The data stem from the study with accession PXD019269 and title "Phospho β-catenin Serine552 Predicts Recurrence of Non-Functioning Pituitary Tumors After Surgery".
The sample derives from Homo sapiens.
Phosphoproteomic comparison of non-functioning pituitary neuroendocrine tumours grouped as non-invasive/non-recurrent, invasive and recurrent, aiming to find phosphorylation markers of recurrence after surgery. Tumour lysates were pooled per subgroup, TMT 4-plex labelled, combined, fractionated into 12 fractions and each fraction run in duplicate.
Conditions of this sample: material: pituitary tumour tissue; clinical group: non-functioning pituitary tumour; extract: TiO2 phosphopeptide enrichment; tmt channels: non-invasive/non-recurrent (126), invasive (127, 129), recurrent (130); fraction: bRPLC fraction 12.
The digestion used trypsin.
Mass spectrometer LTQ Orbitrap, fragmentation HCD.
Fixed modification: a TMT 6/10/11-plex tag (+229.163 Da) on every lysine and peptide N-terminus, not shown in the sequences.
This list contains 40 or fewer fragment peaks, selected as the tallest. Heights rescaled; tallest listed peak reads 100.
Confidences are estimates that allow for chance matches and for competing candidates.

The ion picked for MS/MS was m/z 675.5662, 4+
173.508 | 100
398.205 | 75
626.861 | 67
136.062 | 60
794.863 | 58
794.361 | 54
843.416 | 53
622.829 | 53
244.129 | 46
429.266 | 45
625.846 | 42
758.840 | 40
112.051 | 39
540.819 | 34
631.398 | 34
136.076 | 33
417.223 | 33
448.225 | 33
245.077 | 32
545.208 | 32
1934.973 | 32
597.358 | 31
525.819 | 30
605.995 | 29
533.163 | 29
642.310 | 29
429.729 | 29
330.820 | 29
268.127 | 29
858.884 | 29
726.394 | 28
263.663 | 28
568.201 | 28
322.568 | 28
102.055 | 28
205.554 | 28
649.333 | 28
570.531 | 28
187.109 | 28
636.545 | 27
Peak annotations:
y3+ +NQR	417.22
y13++	758.84
y14++ +A	794.36
y15++ +E	858.88
b3+ +AGA	429.27
b5+ +PA	597.36
b6+ +E	726.39
imm E	102.06
y14++ 13C	794.86
Candidate: AGAPAEEGAEAADNQREEAADNQR
Conf.: very likely, 90%
Modified residues: only the fixed ones
Chemical formula: C104[13C]4H172N35[15N]O45
Theoretical neutral mass: 2698.2382 Da
Precursor error: -0.9 ppm
Bond coverage: 7 of 23
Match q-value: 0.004
Protein match: Coiled-coil domain-containing protein 8 (CCDC8, Q9H0W5)